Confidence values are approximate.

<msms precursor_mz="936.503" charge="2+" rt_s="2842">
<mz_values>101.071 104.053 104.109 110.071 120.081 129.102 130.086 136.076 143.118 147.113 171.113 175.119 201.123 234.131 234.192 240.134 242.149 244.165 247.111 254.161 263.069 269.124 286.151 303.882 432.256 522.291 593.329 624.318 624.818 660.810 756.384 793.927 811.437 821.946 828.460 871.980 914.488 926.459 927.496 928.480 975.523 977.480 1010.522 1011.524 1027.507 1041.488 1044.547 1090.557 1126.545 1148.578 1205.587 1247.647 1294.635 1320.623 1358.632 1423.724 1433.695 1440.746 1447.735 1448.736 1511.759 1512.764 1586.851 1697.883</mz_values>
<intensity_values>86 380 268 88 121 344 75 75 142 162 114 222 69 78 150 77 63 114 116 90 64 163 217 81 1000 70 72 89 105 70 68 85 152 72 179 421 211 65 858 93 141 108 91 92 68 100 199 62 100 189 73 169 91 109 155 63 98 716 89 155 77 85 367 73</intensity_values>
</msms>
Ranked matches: {"ERPTSLNVFPLADGTVR": "90%"}
PTMs: none; Formula: C82H134N24O26; Share of listed intensity explained: 49%; Cleavages seen: 6 of 16; Organism: Homo sapiens; Neutral mass: 1870.991 Da; Order taken from the database: P3-V8, P10-D13, G14-V16
Ion assignments: 432.256: y4 | 927.496: parent-H2O++ | 1440.746: b13 | 871.980: y16++ | 1586.851: y15 | 175.119: y1 | 286.151: b2 | 1044.547: b9 | 828.460: y8 | 269.124: b2-NH3 | 811.437: y8-NH3 | 975.523: y9 | 120.081: immonium F | 254.161: internal-RP | 793.927: y15++ | 1697.883: b16 | 201.123: internal-SL | 1423.724: b13-NH3

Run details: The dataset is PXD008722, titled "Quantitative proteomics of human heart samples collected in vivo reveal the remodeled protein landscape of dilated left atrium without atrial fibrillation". organism=Homo sapiens. Experimental condition: material: right atrium biopsy; clinical group: mitral valve regurgitation; fraction: 2. Proteolysis was carried out with trypsin. Fragment spectra were generated by HCD and measured on Q Exactive.